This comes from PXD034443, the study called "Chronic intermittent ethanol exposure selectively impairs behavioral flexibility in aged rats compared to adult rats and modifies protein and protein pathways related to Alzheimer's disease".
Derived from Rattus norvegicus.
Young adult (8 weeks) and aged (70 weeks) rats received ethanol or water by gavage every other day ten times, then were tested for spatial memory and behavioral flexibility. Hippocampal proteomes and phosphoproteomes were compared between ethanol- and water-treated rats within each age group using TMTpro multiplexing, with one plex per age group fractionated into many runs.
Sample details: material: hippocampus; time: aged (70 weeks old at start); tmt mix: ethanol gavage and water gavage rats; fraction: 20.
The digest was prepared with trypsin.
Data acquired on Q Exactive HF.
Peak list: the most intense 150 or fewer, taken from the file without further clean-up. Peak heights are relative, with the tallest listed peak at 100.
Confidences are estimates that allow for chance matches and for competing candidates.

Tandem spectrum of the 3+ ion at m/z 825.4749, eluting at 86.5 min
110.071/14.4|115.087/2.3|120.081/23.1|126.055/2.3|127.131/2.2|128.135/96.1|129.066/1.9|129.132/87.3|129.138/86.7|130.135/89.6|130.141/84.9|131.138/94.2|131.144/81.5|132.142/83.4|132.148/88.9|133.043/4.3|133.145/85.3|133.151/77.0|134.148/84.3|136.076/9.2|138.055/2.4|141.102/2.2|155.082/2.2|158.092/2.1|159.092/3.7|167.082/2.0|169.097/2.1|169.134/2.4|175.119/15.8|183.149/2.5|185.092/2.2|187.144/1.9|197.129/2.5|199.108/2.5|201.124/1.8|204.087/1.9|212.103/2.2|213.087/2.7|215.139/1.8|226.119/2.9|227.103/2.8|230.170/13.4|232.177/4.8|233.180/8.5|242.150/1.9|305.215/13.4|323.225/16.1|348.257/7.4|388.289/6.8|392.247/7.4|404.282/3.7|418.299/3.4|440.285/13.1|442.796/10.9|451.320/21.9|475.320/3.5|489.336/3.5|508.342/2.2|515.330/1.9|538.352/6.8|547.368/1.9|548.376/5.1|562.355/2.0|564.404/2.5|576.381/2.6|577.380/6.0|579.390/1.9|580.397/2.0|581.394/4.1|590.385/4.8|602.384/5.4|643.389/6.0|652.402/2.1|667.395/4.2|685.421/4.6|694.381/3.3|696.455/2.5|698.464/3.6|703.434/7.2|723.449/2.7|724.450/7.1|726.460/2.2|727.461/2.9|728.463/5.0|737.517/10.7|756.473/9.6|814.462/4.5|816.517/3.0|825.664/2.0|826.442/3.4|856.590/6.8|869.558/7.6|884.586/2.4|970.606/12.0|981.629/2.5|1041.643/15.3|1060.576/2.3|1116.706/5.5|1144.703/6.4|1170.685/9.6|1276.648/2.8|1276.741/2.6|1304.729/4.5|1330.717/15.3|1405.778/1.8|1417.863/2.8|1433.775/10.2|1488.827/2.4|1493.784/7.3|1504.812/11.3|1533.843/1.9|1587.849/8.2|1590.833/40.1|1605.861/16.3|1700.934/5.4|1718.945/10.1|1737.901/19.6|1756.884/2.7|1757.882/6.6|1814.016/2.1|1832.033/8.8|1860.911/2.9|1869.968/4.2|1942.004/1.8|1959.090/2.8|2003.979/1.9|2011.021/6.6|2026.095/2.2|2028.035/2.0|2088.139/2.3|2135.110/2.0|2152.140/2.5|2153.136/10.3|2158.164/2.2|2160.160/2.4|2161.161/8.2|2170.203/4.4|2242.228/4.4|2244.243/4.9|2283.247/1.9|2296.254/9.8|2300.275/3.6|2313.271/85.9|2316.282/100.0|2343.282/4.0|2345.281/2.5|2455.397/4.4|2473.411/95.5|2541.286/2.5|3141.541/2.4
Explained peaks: 175.119 y1 +R, 515.330 y4 +QLV, 643.389 y5 +Q, 756.473 y6 +L, 869.558 y7 +L, 970.606 y8 +T, 1041.643 y9 +A, 1170.685 y10 +E, 1330.717 y11 +C(+57.02), 1493.784 y12 +Y, 1590.833 y13 +P, 1737.901 y14 +F, 737.517 b1 +(+304.21)-K(+304.21), 884.586 b2 +F, 442.796 b2++, 981.629 b3 +P, 1144.703 b4 +Y, 1304.729 b5 +C(+57.02), 1433.775 b6 +E, 1504.812 b7 +A, 1605.861 b8 +T, 1718.945 b9 +L, 1832.033 b10 +L, 2088.139 b12 +QQ, 158.092 y1-NH3, 1587.849 b8-H2O, 1700.934 b9-H2O, 1814.016 b10-H2O, 856.590 a2, 1116.706 a4, 1276.741 a5, 1405.778 a6, 120.081 imm(F), 133.043 imm(C(cam)), 136.076 imm(Y), 305.215 cleaved tag, 127.131 reporter ion, 128.135 reporter ion, 129.132 reporter ion, 129.138 reporter ion, 130.135 reporter ion, 130.141 reporter ion, 131.138 reporter ion, 131.144 reporter ion, 132.142 reporter ion, 132.148 reporter ion, 133.145 reporter ion, 133.151 reporter ion, 134.148 reporter ion
Possible identities: {"(+304.21)-K(+304.21)FPYC(+57.02)EATLLQQLVR": "99%"}
PTMs: a TMTpro tag on the N-terminus, a TMTpro tag on K1 and carbamidomethylation on C5
Precursor mass error: +0.7 ppm
Share of listed intensity explained: 67%
Bonds covered: 13 of 14
Protein: Ankyrin repeat and MYND domain containing 2 (Ankmy2, A0ABK0LW01)
Residues: 337-351
Precursor neutral mass: 2473.403 Da